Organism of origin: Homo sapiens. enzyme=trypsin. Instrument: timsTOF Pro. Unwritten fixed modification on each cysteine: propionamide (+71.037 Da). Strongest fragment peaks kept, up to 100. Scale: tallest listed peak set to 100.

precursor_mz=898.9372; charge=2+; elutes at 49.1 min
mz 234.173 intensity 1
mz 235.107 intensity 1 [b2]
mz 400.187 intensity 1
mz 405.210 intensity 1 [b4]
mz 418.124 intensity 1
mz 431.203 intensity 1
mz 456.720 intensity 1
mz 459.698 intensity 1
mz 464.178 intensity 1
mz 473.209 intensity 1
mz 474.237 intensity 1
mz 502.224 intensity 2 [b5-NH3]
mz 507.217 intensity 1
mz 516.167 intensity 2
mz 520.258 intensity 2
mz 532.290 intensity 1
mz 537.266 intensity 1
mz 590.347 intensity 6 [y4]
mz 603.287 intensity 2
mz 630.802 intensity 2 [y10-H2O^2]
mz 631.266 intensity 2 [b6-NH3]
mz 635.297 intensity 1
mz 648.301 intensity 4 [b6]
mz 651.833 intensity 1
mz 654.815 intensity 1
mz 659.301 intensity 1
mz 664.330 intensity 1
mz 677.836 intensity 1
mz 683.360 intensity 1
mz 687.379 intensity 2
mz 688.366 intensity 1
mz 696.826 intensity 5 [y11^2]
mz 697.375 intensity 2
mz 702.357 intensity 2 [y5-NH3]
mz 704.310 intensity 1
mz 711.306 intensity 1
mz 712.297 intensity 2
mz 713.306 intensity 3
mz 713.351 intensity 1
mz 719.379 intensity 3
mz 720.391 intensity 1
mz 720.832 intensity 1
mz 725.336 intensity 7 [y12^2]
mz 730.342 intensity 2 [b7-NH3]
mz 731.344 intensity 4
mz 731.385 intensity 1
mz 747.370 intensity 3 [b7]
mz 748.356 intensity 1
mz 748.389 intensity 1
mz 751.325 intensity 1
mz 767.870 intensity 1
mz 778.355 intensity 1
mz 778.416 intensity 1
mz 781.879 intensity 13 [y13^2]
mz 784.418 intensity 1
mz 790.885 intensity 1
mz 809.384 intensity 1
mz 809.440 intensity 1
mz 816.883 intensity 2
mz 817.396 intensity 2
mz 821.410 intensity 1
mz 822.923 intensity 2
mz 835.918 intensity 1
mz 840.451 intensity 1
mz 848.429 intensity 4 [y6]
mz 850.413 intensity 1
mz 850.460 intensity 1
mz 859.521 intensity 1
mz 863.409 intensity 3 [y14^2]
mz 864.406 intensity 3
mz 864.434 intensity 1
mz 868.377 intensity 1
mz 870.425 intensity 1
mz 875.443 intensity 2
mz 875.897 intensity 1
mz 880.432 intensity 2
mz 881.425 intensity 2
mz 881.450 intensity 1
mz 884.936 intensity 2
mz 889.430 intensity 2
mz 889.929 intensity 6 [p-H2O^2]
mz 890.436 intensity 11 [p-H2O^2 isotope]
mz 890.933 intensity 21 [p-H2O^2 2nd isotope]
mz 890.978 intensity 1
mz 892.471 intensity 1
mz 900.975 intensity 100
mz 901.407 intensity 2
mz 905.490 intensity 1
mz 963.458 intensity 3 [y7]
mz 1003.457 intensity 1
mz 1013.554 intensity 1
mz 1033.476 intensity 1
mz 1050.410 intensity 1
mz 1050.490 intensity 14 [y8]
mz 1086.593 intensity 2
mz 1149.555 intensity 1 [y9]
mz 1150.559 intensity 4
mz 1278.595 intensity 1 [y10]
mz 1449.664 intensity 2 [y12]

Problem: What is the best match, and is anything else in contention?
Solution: AYLGNEVSDEECLKR
Confidence: very high, 99%